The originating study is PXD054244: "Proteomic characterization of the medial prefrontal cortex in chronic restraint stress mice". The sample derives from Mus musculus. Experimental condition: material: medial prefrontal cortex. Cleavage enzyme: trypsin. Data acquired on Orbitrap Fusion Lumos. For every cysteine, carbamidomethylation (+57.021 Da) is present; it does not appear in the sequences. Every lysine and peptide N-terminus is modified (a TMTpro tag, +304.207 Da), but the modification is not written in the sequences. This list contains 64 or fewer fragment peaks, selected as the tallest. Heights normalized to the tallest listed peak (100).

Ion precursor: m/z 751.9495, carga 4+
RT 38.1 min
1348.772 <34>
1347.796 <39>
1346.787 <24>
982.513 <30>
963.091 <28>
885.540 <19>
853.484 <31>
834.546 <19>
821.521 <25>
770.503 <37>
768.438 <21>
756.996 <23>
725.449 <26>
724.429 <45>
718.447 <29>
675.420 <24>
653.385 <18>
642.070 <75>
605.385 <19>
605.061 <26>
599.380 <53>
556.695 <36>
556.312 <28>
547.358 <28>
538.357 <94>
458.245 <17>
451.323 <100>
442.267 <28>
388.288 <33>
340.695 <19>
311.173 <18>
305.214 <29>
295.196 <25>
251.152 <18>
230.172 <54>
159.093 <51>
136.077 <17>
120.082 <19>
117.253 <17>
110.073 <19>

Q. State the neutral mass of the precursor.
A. Neutral mass = 4 × (m/z − 1.00728) = 3003.769 Da.

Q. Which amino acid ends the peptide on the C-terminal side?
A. That is lysine (K).

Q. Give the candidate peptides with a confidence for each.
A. KKEQLQQQVEEWSK, 0.99

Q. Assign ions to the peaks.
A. y1 451.323, y2 538.357, y3 724.429, y4 853.484, y5 982.513, b5^2 770.503, b6^2 834.546, b6^3 556.695, b7^3 599.380, b8^3 642.070, Imm-W 159.093, whole tag 305.214

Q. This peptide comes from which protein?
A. Transport and Golgi organization protein 1 homolog (Mia3, Q8BI84), residues 1386 to 1399.